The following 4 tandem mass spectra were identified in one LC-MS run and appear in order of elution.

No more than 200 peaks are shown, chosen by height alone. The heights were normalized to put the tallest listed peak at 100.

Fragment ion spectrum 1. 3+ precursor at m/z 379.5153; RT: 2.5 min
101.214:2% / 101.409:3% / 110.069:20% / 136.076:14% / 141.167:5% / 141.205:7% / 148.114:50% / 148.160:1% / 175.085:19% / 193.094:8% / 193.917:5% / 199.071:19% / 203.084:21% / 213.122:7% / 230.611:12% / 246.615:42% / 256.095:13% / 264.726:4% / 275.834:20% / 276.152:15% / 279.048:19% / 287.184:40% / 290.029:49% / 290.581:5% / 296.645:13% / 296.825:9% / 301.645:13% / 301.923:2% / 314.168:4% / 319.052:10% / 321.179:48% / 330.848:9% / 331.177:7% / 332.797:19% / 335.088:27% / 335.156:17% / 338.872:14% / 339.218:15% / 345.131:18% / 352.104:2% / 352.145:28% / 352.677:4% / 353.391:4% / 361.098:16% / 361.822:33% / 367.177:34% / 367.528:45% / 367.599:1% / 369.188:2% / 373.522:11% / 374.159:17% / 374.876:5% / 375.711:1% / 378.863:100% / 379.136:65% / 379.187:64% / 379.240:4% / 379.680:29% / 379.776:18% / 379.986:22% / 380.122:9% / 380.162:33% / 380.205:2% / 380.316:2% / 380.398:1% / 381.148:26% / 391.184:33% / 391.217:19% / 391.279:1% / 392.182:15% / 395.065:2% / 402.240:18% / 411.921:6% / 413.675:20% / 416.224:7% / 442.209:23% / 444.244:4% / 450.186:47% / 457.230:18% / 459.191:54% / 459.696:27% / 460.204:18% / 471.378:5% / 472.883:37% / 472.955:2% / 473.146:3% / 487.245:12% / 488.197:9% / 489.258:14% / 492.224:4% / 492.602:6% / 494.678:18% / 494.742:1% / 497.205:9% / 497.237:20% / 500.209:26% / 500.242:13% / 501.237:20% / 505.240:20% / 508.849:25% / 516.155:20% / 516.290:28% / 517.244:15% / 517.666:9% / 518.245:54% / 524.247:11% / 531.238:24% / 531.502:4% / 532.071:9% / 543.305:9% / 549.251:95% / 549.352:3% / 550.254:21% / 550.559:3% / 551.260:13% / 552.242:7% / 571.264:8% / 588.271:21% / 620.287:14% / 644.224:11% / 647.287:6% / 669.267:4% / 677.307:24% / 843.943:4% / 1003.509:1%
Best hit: KAMEGAGTDEK (99%)
PTMs: none; Mass error: +5.4 ppm; Intensity explained: 20%; Cleavages seen: 7 of 10; Source protein: Annexin A6 (ANXA6, P08133)
Peak labels: b4++ (230.611); y4++ (246.615); y2 (276.152); y6-H2O++ (301.645); b3 (331.177); y3-NH3 (374.159); y3 (391.184); b4-H2O (442.209); y9-H2O++ (460.204); y4 (492.224); b5-NH3 (500.209); b5 (517.244); y5-H2O (531.238); y5 (549.251); y5 iso1 (550.254); y5 iso2 (551.260); b6-NH3 (571.264); b6 (588.271); y6 (620.287); y7 (677.307)

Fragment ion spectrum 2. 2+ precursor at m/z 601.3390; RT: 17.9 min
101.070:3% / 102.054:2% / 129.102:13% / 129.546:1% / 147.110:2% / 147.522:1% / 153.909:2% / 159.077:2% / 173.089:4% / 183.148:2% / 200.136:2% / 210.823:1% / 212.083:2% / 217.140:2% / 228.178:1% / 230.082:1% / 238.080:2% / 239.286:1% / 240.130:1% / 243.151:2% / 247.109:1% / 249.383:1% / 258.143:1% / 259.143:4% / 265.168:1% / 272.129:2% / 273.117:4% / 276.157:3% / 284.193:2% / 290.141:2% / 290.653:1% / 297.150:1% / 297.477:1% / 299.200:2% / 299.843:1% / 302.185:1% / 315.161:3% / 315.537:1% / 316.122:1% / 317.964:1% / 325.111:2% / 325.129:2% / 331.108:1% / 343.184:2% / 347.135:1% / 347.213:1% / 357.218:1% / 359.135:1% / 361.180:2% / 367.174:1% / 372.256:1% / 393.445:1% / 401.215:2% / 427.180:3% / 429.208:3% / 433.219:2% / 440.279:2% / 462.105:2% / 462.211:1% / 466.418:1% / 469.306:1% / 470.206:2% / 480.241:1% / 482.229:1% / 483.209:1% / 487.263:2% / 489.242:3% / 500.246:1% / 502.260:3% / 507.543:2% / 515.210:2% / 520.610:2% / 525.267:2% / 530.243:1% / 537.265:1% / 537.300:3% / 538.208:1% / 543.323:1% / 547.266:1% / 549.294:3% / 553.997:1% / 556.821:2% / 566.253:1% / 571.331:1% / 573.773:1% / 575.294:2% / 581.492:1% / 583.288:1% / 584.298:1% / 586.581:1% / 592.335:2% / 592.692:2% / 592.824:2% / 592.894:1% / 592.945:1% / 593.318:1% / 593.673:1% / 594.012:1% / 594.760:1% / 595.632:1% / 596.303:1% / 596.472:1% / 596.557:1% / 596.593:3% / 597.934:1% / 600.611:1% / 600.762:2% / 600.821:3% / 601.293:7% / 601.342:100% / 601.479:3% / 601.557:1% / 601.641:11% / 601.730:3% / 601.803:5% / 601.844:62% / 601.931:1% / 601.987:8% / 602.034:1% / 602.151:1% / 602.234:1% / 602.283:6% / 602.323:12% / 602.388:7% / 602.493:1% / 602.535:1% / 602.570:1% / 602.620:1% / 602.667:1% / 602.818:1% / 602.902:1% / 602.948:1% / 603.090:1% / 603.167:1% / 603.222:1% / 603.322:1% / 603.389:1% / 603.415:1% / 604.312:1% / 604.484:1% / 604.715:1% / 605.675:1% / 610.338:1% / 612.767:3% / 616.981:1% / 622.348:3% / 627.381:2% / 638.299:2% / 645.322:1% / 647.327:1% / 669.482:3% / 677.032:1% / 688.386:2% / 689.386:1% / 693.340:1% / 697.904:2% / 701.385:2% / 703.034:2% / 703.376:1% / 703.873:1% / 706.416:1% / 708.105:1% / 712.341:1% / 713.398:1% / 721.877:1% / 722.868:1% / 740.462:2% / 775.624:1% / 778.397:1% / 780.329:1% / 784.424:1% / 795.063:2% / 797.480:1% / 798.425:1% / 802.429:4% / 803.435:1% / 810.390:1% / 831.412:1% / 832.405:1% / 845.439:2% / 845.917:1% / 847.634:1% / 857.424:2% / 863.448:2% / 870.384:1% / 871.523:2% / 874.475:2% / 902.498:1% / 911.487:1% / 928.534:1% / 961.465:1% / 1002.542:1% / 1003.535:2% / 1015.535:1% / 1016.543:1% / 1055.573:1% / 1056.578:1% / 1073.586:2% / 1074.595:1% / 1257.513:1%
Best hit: KATVNLLGEEK (90%)
PTMs: none; Mass error: -6.6 ppm; Intensity explained: 30%; Cleavages seen: 9 of 10; Source protein: Receptor expression-enhancing protein 5 (REEP5, Q00765)
Peak labels: imm. E (102.054); y1-H2O (129.102); y1 (147.110); b2 (200.136); y2-H2O (258.143); y2 (276.157); y4 (462.211); y10++ (537.300); y5 (575.294); precursor-H2O++ (592.335); precursor-NH3++ (592.824); precursor++ (601.342); b6 (627.381); y6 (688.386); y6 iso1 (689.386); b7 (740.462); y7-H2O (784.424); b8 (797.480); y7 (802.429); y7 iso1 (803.435); y9 (1002.542); b10 (1055.573); b10 iso1 (1056.578); y10 (1073.586); y10 iso1 (1074.595)

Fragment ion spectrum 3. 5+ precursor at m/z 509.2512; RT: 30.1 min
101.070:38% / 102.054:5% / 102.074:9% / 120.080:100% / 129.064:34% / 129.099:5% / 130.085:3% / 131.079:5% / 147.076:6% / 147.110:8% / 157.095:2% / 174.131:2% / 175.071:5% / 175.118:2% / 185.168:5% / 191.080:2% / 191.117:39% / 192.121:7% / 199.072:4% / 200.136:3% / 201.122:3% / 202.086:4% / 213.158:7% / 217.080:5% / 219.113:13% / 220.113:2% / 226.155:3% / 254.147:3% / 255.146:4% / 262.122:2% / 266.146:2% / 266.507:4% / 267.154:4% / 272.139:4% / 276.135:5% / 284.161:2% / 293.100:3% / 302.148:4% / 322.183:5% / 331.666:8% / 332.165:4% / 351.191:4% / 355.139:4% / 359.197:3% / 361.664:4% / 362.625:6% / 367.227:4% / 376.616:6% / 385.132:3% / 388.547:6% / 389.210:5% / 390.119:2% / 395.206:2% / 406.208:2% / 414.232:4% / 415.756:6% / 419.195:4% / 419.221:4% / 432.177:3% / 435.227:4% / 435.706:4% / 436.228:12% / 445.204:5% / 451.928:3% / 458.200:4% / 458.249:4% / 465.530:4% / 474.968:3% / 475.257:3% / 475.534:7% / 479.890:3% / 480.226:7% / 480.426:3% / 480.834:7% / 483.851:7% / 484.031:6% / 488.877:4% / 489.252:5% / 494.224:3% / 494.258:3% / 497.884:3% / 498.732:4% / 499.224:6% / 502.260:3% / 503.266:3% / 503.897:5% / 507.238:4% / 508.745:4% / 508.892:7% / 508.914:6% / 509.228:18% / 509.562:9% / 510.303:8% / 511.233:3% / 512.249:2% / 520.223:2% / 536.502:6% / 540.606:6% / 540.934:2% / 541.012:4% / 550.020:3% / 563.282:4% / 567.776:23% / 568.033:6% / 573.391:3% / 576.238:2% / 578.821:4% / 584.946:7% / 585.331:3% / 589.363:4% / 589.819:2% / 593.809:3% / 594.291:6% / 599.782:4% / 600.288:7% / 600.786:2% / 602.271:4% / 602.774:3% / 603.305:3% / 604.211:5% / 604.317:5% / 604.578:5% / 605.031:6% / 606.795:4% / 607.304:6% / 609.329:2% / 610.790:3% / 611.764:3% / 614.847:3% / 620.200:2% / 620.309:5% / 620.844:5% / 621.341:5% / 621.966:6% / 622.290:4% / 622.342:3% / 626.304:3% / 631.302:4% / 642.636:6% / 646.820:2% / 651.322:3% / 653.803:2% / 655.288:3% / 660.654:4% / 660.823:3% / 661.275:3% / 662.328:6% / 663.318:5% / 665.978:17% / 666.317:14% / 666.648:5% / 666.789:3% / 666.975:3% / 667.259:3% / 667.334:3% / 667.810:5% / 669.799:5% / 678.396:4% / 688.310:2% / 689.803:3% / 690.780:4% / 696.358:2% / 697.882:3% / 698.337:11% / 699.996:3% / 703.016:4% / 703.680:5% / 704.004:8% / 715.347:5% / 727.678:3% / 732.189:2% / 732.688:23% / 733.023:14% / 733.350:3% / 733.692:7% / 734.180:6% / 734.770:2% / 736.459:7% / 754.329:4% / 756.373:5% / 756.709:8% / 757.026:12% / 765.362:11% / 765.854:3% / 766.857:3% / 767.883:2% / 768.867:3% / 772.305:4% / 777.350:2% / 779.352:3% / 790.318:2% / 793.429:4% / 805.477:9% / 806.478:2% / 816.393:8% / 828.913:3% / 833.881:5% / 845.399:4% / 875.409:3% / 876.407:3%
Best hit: GAFASLSELHC(+57.02)DKLHVDPENFR (90%)
PTMs: carbamidomethylation on C11; Mass error: +4.9 ppm; Intensity explained: 31%; Cleavages seen: 13 of 21; Source protein: Hemoglobin fetal subunit beta (P02081)
Peak labels: a2 (101.070); imm. E (102.054); a2 iso1 (102.074); imm. F (120.080); b2 (129.064); y1 (175.118); b3 (276.135); y2 (322.183); y5++ (331.666); y5++ iso1 (332.165); y3-NH3 (419.195); y3 (436.228); y8-NH3++ (498.732); y8++ (507.238); y5 (662.328); y16+++ (665.978); y16+++ iso1 (666.317); y16+++ iso2 (666.648); y17+++ (703.680); y18+++ (732.688); y18+++ iso1 (733.023); y19+++ (756.373); y19+++ iso1 (756.709); b14++ (765.362); y6 (777.350); y13++ (833.881); y7 (876.407)

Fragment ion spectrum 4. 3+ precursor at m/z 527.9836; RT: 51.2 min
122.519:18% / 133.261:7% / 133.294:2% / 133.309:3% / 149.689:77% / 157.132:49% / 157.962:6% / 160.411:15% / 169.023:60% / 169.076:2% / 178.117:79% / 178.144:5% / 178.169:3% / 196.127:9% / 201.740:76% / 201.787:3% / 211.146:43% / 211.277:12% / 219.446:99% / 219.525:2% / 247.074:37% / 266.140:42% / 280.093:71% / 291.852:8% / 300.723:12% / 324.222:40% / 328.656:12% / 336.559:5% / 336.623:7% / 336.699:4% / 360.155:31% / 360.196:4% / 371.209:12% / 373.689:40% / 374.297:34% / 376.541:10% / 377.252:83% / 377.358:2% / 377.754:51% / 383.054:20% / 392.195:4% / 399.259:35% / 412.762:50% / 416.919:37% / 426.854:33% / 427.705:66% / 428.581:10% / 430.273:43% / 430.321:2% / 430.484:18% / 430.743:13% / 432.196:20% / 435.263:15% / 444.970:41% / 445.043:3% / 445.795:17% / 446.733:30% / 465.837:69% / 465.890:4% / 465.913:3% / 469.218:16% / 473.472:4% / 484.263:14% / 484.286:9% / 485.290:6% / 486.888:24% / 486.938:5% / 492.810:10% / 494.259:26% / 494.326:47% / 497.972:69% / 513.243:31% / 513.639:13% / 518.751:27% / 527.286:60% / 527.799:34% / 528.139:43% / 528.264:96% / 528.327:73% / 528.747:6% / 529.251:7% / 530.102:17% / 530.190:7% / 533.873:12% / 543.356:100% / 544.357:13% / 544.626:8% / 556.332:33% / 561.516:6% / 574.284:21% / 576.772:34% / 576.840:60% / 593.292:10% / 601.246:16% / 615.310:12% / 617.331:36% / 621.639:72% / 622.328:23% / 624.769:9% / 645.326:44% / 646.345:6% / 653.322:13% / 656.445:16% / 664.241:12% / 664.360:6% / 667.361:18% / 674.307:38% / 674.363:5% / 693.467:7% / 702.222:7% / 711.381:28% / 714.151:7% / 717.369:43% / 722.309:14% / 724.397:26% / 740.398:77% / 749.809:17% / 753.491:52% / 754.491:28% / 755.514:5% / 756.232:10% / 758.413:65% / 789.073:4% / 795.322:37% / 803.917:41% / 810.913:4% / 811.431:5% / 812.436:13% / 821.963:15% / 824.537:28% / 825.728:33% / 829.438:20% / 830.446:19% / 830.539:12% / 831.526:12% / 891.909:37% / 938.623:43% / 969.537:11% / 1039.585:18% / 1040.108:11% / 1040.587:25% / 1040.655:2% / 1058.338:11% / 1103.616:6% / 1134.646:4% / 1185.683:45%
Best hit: LALTMDLAPLLLAAR (99%)
PTMs: none; Mass error: -2.2 ppm; Intensity explained: 23%; Cleavages seen: 7 of 14; Source protein: UPF0598 protein C8orf82 (C8orf82, Q6P1X6)
Peak labels: a2 (157.132); int. MDL (360.155); y7++ (377.252); y7++ iso1 (377.754); b4 (399.259); y8++ (412.762); y4 (430.273); y5 (543.356); y5 iso1 (544.357); a6 (617.331); b6 (645.326); y6 (656.445); b7-H2O (740.398); y7 (753.491); y7 iso1 (754.491); b7 (758.413); b8-H2O (811.431); y8 (824.537); b8 (829.438); b8 iso1 (830.446); b10 (1039.585); b11-H2O (1134.646)

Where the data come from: The material is from Homo sapiens. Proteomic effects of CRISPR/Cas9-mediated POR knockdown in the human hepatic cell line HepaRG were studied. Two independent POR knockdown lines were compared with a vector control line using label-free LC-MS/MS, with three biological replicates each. Experimental condition: strain: HepaRG; material: differentiated HepaRG cells. Enzyme used for proteolysis: trypsin. These spectra were measured on 6550 iFunnel Q-TOF LC/MS.